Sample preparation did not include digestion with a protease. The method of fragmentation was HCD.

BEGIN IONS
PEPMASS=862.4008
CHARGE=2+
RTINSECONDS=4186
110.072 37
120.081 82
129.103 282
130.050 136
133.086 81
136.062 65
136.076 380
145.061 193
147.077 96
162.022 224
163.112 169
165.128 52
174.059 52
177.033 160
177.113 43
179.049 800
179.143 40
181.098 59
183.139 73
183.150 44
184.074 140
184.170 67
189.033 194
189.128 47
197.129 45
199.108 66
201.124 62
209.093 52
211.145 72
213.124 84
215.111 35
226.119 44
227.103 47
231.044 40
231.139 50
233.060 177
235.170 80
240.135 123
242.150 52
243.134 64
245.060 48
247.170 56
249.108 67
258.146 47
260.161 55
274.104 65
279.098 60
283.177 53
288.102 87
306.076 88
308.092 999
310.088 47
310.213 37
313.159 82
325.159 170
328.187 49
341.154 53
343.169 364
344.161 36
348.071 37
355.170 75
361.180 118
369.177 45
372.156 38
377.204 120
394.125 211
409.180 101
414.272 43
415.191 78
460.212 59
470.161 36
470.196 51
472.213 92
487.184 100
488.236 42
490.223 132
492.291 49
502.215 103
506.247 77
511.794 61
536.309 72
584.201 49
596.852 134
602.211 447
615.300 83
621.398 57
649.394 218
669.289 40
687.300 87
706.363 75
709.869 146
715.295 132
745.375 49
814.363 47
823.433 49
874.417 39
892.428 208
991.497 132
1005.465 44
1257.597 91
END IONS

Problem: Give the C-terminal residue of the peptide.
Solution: Residue: glutamate (E).

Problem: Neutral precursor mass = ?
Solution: 1722.787 Da, the result of (m/z minus 1.00728) times 2.

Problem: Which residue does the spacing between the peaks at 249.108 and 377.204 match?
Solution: A difference of 128.096 is observed; it matches lysine (K), residue mass 128.095.

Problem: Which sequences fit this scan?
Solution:
1. EPYDDIVGETVEKTE - confident, 99%

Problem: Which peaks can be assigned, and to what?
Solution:
130.050: y(1)-H2O
136.076: immonium Y
199.108: a(2)
209.093: b(2)-H2O
227.103: b(2)
249.108: y(2)
328.187: internal DIV
372.156: b(3)-H2O
377.204: y(3)
394.125: internal YDD
487.184: b(4)-H2O
488.236: y(4)-H2O
506.247: y(4)
602.211: b(5)-H2O
706.363: y(6)
715.295: b(6)-H2O
814.363: b(7)-H2O
874.417: y(8)-H2O
892.428: y(8)
991.497: y(9)

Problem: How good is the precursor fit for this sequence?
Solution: Calculated m/z: 862.3991; error: +2.0 ppm.

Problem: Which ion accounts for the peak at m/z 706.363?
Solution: The ion y(6) gives the peak at m/z 706.363; it corresponds to the last 6 residues (TVEKTE), charge 1+.